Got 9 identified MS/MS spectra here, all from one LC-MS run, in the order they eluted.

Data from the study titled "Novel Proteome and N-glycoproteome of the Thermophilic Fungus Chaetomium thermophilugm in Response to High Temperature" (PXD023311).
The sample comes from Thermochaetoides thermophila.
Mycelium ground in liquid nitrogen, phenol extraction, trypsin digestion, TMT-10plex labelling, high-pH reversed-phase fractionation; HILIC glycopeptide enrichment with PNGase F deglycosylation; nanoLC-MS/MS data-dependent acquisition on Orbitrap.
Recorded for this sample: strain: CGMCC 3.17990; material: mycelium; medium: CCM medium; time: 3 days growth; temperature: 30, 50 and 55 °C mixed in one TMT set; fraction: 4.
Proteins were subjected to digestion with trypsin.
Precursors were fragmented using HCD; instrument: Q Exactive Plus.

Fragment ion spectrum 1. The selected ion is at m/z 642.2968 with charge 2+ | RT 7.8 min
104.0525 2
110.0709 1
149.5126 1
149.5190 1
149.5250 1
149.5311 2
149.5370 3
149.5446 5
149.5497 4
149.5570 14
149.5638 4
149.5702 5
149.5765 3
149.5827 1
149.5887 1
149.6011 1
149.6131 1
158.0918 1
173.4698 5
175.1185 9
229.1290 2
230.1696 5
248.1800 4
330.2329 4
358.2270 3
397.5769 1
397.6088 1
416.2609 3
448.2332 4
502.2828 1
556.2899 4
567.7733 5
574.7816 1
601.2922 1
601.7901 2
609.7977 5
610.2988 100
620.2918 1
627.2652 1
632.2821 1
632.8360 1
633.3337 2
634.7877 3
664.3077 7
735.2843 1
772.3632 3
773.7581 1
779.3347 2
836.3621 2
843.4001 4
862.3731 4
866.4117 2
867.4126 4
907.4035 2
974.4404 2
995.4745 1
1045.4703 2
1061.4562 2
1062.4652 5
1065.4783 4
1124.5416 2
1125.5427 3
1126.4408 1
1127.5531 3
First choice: (tmt)-QM(ox)DSEAMAR [90%]
Modified residues: a TMT 6/10/11-plex tag on the N-terminus and oxidation on M2 | Precursor mass error: -4.5 ppm | Share of listed intensity explained: 57% | Protein: Pumilio domain-containing protein (CTHT_0002090, G0RZ87) | Residues: 577-585 | Stretches of unproven order: S4-E5, M7-A8
Peak identities:
104.0525	immonium M
158.0918	y1-NH3
175.1185	y1
229.1290	y2-NH3
230.1696	cleaved tag
330.2329	a1
358.2270	b1
448.2332	y4
556.2899	b3-CH4SO
610.2988	p-CH4SO^2
620.2918	b3
664.3077	y6
772.3632	b5-CH4SO
779.3347	y7
836.3621	b5
843.4001	b6-CH4SO
862.3731	y8-CH4SO
907.4035	b6
974.4404	b7-CH4SO

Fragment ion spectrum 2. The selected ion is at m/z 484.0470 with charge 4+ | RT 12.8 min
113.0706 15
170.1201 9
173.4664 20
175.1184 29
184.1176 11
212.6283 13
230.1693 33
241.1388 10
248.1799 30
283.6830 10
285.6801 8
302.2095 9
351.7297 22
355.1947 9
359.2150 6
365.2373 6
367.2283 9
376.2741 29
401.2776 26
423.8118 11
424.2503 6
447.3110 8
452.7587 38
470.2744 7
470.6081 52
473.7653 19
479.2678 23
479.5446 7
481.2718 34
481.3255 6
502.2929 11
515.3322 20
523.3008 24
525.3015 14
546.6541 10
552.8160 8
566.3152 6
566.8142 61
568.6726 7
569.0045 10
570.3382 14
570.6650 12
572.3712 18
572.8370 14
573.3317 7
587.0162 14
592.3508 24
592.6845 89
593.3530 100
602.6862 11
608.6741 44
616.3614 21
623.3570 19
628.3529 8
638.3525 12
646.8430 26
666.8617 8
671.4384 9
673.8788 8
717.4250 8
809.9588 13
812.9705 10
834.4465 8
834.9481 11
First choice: (tmt)-K(tmt)DSDVEIVGK(tmt)R [99%]
Modified residues: a TMT 6/10/11-plex tag on the N-terminus, a TMT 6/10/11-plex tag on K1 and a TMT 6/10/11-plex tag on K10 | Precursor mass error: -1.2 ppm | Share of listed intensity explained: 28% | Protein: Elongation factor Tu (CTHT_0065730, G0SGB5) | Residues: 283-293 | Stretches of unproven order: S3-D4, V8-K10
Peak identities:
175.1184	y1
230.1693	cleaved tag
351.7297	b2^2
401.2776	y5^2
452.7587	b4^2
479.5446	p-H2O^4
502.2929	b5^2
515.3322	y7^2
566.8142	b6^2
572.3712	y3-NH3
587.0162	b10^3
616.3614	y9^2
623.3570	b7^2
671.4384	y4-NH3
673.8788	y10^2

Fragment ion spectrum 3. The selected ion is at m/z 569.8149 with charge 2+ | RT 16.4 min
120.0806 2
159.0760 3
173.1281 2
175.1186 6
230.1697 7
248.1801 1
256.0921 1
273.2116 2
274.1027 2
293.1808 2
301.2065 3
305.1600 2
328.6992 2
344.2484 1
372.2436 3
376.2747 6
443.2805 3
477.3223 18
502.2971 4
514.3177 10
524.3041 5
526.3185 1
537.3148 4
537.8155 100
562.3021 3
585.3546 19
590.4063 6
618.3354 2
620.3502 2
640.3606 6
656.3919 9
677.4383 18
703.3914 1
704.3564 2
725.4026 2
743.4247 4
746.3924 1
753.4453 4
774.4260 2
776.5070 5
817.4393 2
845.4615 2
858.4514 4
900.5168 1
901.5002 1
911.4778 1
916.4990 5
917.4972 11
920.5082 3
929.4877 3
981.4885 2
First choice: (tmt)-AAM(ox)ANIFR [90%]
Modified residues: a TMT 6/10/11-plex tag on the N-terminus and oxidation on M3 | Precursor mass error: -1.3 ppm | Share of listed intensity explained: 47% | Protein: inositol-3-phosphate synthase (CTHT_0052500, G0SDP4) | Residues: 527-534 | Stretches of unproven order: A4-N5
Peak identities:
120.0806	immonium F
175.1186	y1
230.1697	cleaved tag
273.2116	a1
301.2065	b1
305.1600	y2-NH3
344.2484	a2
372.2436	b2
526.3185	b4-CH4SO
537.8155	p-CH4SO^2
620.3502	y5
640.3606	b5-CH4SO
703.3914	y6-CH4SO
704.3564	b5
753.4453	b6-CH4SO
774.4260	y7-CH4SO
817.4393	b6
900.5168	b7-CH4SO

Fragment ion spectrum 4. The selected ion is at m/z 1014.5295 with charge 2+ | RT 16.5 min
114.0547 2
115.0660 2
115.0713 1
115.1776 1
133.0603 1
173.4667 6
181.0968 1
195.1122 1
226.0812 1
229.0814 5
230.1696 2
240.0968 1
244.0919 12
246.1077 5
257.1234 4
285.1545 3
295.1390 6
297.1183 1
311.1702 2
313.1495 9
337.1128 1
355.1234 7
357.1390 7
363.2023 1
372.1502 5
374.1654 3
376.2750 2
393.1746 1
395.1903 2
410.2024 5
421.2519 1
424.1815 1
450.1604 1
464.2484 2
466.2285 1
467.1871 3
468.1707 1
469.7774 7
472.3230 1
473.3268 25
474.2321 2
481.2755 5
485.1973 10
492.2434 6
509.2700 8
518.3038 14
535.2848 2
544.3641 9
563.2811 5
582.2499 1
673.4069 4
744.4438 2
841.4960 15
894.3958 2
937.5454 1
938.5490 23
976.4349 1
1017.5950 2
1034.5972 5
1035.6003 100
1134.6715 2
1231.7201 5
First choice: (ac)-ADQQPTNPVPPPAEAPK(tmt) [99%]
Modified residues: acetylation on the N-terminus and a TMT 6/10/11-plex tag on K17 | Precursor mass error: -4.0 ppm | Share of listed intensity explained: 83% | Protein: Probable aspartate--tRNA ligase, cytoplasmic (CTHT_0014660, G0S1S7) | Residues: 2-18 | Stretches of unproven order: T6-N7
Peak identities:
114.0547	b1
195.1122	internal PP
229.0814	b2
230.1696	cleaved tag
244.0919	internal DQ
257.1234	internal QQ
295.1390	internal PTN-H2O
311.1702	internal NPV
313.1495	internal PTN
357.1390	b3
363.2023	internal PPPA
372.1502	internal DQQ
376.2750	y1
395.1903	internal PPAE
410.2024	internal PTNP
466.2285	internal PPAEA
467.1871	b4-H2O
468.1707	b4-NH3
473.3268	y2
485.1973	b4
492.2434	internal PPPAE
509.2700	internal PTNPV
518.3038	y8^2
544.3641	y3
563.2811	internal PPPAEA
582.2499	b5
673.4069	y4
744.4438	y5
841.4960	y6
894.3958	b8
938.5490	y7
976.4349	b9-NH3
1017.5950	y8-H2O
1035.6003	y8
1134.6715	y9
1231.7201	y10

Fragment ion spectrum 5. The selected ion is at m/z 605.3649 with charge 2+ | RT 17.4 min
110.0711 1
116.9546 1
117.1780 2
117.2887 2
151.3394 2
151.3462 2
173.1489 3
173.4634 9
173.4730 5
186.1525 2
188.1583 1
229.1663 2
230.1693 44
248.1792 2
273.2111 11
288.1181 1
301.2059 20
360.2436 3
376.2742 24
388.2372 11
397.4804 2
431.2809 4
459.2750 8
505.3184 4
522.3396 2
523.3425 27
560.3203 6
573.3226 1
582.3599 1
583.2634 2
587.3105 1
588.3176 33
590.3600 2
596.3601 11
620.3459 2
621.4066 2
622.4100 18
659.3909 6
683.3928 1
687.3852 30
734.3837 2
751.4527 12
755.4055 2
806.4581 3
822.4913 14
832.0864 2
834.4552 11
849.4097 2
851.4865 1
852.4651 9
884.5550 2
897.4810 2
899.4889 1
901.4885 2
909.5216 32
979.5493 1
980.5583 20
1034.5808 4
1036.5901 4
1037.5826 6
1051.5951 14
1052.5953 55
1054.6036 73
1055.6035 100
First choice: (tmt)-ASAEVFK(tmt) [99%]
Modified residues: a TMT 6/10/11-plex tag on the N-terminus and a TMT 6/10/11-plex tag on K7 | Precursor mass error: -1.5 ppm | Share of listed intensity explained: 48% | Protein: Protein disulfide-isomerase (CTHT_0067360, G0SGS2) | Residues: 159-165 | Stretches of unproven order: none
Peak identities:
230.1693	cleaved tag
273.2111	a1
288.1181	internal SAE
301.2059	b1
360.2436	a2
376.2742	y1
388.2372	b2
431.2809	a3
459.2750	b3
523.3425	y2
560.3203	a4
588.3176	b4
596.3601	p-H2O^2
622.4100	y3
659.3909	a5
687.3852	b5
751.4527	y4
806.4581	a6
822.4913	y5
834.4552	b6
909.5216	y6

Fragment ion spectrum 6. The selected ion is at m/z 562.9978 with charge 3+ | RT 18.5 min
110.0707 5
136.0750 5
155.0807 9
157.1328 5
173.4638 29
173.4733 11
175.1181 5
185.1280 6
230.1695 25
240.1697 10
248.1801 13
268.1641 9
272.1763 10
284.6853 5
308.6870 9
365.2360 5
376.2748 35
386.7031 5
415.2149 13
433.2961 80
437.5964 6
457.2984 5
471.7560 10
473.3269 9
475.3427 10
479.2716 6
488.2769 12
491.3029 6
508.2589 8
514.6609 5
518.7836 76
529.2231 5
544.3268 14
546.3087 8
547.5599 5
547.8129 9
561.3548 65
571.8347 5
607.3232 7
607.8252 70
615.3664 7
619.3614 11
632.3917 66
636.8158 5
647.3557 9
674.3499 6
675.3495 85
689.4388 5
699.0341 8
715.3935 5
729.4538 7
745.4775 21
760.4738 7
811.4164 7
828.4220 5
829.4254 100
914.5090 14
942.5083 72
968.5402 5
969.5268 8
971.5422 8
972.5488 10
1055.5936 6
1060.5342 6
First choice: (tmt)-TASGEPGLLAQGK(tmt) [99%]
Modified residues: a TMT 6/10/11-plex tag on the N-terminus and a TMT 6/10/11-plex tag on K13 | Precursor mass error: -0.1 ppm | Share of listed intensity explained: 57% | Protein: Indoleamine 2,3-dioxygenase-like protein (CTHT_0051700, G0SDG5) | Residues: 60-72 | Stretches of unproven order: T1-G4, P6-G7
Peak identities:
155.0807	internal PG
157.1328	internal LA-CO
185.1280	internal LA
230.1695	cleaved tag
268.1641	internal PGL
376.2748	y1
433.2961	y2
544.3268	y3-NH3
546.3087	b4
561.3548	y3
615.3664	y4-NH3
632.3917	y4
647.3557	a5
675.3495	b5
745.4775	y5
811.4164	b7-H2O
829.4254	b7
914.5090	a8
942.5083	b8
1055.5936	b9

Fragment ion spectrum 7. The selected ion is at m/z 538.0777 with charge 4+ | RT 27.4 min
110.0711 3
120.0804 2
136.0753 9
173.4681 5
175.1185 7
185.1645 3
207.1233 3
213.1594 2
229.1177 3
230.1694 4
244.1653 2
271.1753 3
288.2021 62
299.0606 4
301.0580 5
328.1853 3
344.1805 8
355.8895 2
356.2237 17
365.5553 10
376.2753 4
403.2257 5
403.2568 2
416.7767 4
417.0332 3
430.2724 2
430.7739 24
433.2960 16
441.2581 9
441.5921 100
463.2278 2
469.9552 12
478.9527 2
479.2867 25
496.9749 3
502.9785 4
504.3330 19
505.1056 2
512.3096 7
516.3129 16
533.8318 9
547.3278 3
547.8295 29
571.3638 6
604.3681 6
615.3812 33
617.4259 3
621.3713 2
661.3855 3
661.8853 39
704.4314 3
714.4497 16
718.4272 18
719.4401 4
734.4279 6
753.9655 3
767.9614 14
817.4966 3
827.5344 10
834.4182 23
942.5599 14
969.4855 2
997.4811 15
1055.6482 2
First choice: (tmt)-LC(cam)K(tmt)PHLDLVVIDLR [99%]
Modified residues: a TMT 6/10/11-plex tag on the N-terminus, carbamidomethylation on C2 and a TMT 6/10/11-plex tag on K3 | Precursor mass error: -1.9 ppm | Share of listed intensity explained: 68% | Protein: Rhodanese domain-containing protein (CTHT_0072010, G0SFT0) | Residues: 58-71 | Stretches of unproven order: L1-K3, P4-H5
Peak identities:
110.0711	immonium H
175.1185	y1
185.1645	internal LV-CO
213.1594	internal LV
229.1177	internal LD
230.1694	cleaved tag
271.1753	y2-NH3
288.2021	y2
328.1853	internal DLV
365.5553	b5^3
403.2257	y3
430.7739	b3^2
441.5921	b7^3
463.2278	internal PHLD
479.2867	b8^3
512.3096	b9^3
516.3129	y4
547.8295	b5^2
604.3681	b6^2
615.3812	y5
621.3713	b12^3
661.8853	b7^2
714.4497	y6
718.4272	b8^2
767.9614	b9^2
817.4966	b10^2
827.5344	y7
942.5599	y8
1055.6482	y9

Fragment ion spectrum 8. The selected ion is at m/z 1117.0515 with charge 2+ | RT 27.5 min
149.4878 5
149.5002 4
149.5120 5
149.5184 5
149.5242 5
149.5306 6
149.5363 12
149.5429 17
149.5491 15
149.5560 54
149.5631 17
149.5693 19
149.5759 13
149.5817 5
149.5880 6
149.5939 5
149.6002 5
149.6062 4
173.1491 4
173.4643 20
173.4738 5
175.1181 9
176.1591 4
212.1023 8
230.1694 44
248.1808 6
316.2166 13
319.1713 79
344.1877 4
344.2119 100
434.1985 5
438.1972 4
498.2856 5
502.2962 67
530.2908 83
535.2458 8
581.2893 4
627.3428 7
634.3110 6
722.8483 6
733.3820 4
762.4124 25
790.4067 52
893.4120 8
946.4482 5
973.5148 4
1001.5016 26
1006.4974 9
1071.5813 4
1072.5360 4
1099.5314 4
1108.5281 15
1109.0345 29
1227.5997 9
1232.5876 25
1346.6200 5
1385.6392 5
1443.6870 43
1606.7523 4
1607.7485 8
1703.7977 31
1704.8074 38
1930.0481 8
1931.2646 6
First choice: (tmt)-NWPYPNPEIC(cam)VVTDGSR [99%]
Modified residues: a TMT 6/10/11-plex tag on the N-terminus and carbamidomethylation on C10 | Precursor mass error: +2.2 ppm | Share of listed intensity explained: 71% | Protein: Malic enzyme-like protein (CTHT_0062150, G0SE23) | Residues: 415-431 | Stretches of unproven order: P5-N6, P7-E8, G15-S16
Peak identities:
175.1181	y1
212.1023	internal PN
230.1694	cleaved tag
316.2166	a1
319.1713	y3
344.2119	b1
434.1985	y4
438.1972	internal PNPE
502.2962	a2
530.2908	b2
535.2458	y5
627.3428	b3
634.3110	y6
733.3820	y7
762.4124	a4
790.4067	b4
893.4120	y8
1001.5016	b6
1006.4974	y9
1108.5281	p-NH3^2
1109.0345	p-NH3^2+i
1227.5997	b8
1232.5876	y11
1443.6870	y13
1606.7523	y14
1607.7485	y14+i
1703.7977	y15
1704.8074	y15+i

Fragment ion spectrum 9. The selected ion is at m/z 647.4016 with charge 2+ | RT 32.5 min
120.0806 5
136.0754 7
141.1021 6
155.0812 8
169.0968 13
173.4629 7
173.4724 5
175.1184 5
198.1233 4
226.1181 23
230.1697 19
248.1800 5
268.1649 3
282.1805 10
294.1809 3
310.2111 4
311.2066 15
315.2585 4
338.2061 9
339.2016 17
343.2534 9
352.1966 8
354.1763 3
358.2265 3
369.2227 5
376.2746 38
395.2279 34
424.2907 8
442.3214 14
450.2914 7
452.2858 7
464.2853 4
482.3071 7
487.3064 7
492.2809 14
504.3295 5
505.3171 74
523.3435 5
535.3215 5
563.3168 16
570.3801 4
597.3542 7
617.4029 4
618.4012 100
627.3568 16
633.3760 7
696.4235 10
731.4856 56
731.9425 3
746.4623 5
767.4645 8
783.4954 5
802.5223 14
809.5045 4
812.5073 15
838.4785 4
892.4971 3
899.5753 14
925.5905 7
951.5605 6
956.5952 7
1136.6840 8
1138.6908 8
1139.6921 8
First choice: (tmt)-LLNIEIPPR [90%]
Modified residues: a TMT 6/10/11-plex tag on the N-terminus | Precursor mass error: -10.2 ppm | Share of listed intensity explained: 12% | Protein: NADH-ubiquinone oxidoreductase 49 kDa subunit-like protein (CTHT_0057080, G0SCG0) | Residues: 194-202 | Stretches of unproven order: I4-E5
Peak identities:
175.1184	y1
230.1697	cleaved tag
315.2585	a1
343.2534	b1
352.1966	y3-NH3
369.2227	y3
482.3071	y4
570.3801	b3
812.5073	b5
838.4785	y7
925.5905	b6
951.5605	y8